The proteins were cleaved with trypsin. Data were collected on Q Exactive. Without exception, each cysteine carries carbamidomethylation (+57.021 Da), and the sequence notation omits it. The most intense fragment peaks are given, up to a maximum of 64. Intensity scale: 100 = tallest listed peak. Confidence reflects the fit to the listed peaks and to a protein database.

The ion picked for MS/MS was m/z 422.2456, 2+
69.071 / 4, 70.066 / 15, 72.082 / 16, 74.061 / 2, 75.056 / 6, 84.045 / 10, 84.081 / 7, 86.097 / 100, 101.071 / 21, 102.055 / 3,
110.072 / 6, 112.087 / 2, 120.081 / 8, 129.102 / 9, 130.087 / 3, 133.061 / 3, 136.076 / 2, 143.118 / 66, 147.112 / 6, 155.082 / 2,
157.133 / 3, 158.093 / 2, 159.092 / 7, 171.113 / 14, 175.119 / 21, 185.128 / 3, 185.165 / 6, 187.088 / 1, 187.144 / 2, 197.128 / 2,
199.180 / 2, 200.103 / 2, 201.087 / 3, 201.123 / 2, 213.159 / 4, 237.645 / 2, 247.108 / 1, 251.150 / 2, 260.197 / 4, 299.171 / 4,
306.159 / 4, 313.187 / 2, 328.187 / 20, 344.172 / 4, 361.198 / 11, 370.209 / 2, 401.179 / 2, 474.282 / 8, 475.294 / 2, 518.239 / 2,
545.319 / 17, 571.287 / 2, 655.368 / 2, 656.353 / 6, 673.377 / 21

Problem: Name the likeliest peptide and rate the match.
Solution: GIQALWR
Chance of being right: 0.99

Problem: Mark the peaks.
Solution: 84.045 [Imm-Q-17], 86.097 [Imm-L/I], 101.071 [Imm-Q], 112.087 [Imm-R-17], 143.118 [a2], 157.133 [internal-AL-28], 158.093 [y1-17], 159.092 [Imm-W], 171.113 [b2], 175.119 [y1], 185.128 [internal-AL], 200.103 [internal-QA], 299.171 [b3], 313.187 [internal-IQA], 344.172 [y2-17], 361.198 [y2], 370.209 [b4], 474.282 [y3], 545.319 [y4], 656.353 [y5-17], 673.377 [y5]

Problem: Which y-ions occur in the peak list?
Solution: y1, y2, y3, y4 and y5.

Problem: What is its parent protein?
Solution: Polyketide synthase (MXAN_4292, Q1D4F6), residues 1101 to 1107.